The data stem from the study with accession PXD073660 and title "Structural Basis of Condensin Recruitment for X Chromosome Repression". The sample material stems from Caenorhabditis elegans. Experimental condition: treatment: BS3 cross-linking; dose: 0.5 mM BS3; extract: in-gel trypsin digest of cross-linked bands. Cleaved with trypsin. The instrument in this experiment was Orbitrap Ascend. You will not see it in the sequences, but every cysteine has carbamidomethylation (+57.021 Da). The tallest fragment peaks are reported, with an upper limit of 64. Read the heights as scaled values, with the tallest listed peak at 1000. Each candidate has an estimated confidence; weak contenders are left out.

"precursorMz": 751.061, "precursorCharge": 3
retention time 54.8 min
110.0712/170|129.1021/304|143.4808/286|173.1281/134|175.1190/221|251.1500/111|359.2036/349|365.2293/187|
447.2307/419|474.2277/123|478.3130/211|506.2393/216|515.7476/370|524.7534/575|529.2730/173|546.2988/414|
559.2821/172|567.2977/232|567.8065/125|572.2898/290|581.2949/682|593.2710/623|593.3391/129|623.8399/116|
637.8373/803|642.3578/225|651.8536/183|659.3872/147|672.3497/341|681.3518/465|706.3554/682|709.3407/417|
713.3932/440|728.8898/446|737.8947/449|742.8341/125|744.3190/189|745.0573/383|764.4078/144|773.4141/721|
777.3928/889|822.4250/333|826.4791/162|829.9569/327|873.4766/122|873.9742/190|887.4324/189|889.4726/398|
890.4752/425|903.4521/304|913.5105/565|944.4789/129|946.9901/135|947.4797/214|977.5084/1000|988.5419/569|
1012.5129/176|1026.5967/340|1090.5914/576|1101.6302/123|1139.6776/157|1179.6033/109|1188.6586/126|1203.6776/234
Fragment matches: imm(H) (110.0712) | y1+ (175.1190) | HI internal (251.1500) | y3+ (359.2036) | b3+ (365.2293) | b8++ (474.2277) | b4+ (478.3130) | y4+ (506.2393) | b9-H2O++ (515.7476) | b9++ (524.7534) | y5-CH4SO+ (529.2730) | b10-H2O++ (572.2898) | b10++ (581.2949) | y5+ (593.2710) | b5+ (593.3391) | b11++ (637.8373) | y6-CH4SO+ (642.3578) | b12-H2O++ (672.3497) | b12++ (681.3518) | y6+ (706.3554) | y7-CH4SO+ (713.3932) | b13-H2O++ (728.8898) | b13++ (737.8947) | prec-H2O+++ (745.0573) | b14-H2O++ (764.4078) | b14++ (773.4141) | y7+ (777.3928) | y8-CH4SO+ (826.4791) | b15++ (829.9569) | b16++ (873.4766) | b16++ 13C (873.9742) | y16++ (887.4324) | y8+ (890.4752) | y9-CH4SO+ (913.5105) | b17++ (946.9901) | y9+ (977.5084) | y18++ (1012.5129) | y10-CH4SO+ (1026.5967) | y10+ (1090.5914) | y11-CH4SO+ (1139.6776) | y11+ (1203.6776)
ID: KVHIN[Deamidated]GCHTLLSLALSM[Oxidation]PSR
Probability: 98%
Other contenders: none
Mods: deamidation on N5 and oxidation on M17
Elemental formula: C96H163N29O29S2
Share of listed intensity explained: 73%
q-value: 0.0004
From protein: Condensin complex subunit dpy-26 (dpy-26, G5EGE9)
Precursor neutral mass: 2250.161 Da
Stretches of unproven order: K1-V2, G6-H8, P18-S19